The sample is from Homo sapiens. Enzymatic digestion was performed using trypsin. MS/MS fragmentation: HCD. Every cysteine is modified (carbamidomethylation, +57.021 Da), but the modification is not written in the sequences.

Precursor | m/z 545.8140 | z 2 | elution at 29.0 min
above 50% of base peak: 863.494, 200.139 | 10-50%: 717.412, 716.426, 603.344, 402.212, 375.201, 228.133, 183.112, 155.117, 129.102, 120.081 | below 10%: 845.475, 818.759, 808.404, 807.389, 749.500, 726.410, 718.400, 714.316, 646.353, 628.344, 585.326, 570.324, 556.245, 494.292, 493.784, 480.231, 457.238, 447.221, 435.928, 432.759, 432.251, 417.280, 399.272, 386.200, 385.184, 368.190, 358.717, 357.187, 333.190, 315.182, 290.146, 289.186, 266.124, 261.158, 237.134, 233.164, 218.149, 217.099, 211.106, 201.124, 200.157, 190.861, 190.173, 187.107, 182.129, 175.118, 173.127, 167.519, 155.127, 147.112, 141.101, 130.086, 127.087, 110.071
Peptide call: NIFLGEKAAK
Reliability: 99%
Modified residues: none | Formula: C50H83N13O14 | Monoisotopic mass: 1089.6182 Da | Backbone bonds with an ion: 7 of 9
Peak annotations: 200.139 [a_2+], 863.494 [y_8+], 603.344 [y_6+], 716.426 [y_7+], 228.133 [b_2+], 375.201 [b_3+], 120.081 [immonium F], 129.102 [y_1-H2O+], 233.164 [int. IF-CO], 417.280 [y_4+], 432.251 [y_8++], 289.186 [y_3+], 386.200 [int. GEKA], 261.158 [int. IF], 147.112 [y_1+], 130.086 [y_1-NH3+], 357.187 [b_3-H2O+], 211.106 [b_2-NH3+], 218.149 [y_2+], 201.124 [y_2-NH3+], 358.717 [y_7++], 399.272 [y_4-H2O+], 447.221 [int. FLGE]